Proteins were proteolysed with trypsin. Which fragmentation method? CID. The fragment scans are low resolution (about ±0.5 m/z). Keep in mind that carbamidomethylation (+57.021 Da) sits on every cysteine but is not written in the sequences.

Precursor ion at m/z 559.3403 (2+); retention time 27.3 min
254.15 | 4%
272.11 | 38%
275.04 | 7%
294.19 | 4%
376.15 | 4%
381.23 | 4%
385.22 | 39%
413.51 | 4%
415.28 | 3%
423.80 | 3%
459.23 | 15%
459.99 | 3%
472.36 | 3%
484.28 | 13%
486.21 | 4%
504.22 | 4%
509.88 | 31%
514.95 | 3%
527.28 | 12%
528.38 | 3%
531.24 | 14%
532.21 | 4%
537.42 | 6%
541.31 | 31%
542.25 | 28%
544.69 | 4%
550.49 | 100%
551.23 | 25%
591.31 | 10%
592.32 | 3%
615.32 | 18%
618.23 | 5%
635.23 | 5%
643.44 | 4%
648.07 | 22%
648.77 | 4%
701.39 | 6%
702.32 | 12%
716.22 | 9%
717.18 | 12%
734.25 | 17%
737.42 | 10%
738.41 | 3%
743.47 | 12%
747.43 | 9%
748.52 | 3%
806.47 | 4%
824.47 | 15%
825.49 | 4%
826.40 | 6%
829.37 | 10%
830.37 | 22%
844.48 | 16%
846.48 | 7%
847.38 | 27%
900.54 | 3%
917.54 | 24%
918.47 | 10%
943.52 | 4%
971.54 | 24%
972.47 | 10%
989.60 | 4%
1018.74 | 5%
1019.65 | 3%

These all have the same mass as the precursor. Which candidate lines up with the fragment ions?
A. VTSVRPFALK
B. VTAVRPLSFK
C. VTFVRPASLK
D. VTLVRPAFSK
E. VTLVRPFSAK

The answer is VTAVRPLSFK, option B.

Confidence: 0.99
Assignments: [(254.15, "b3-H2O"), (272.11, "b3"), (294.19, "y2"), (381.23, "y3"), (423.80, "y7++"), (459.23, "y8++"), (509.88, "y9++"), (527.28, "b5"), (528.38, "b5 isotope"), (550.49, "precursor-H2O++"), (591.31, "y5"), (592.32, "y5 isotope"), (737.42, "b7"), (738.41, "b7 isotope"), (747.43, "y6"), (748.52, "y6 isotope"), (806.47, "b8-H2O"), (824.47, "b8"), (825.49, "b8 isotope"), (829.37, "y7-NH3"), (846.48, "y7"), (900.54, "y8-NH3"), (917.54, "y8"), (918.47, "y8 isotope"), (943.52, "a9"), (971.54, "b9"), (972.47, "b9 isotope")]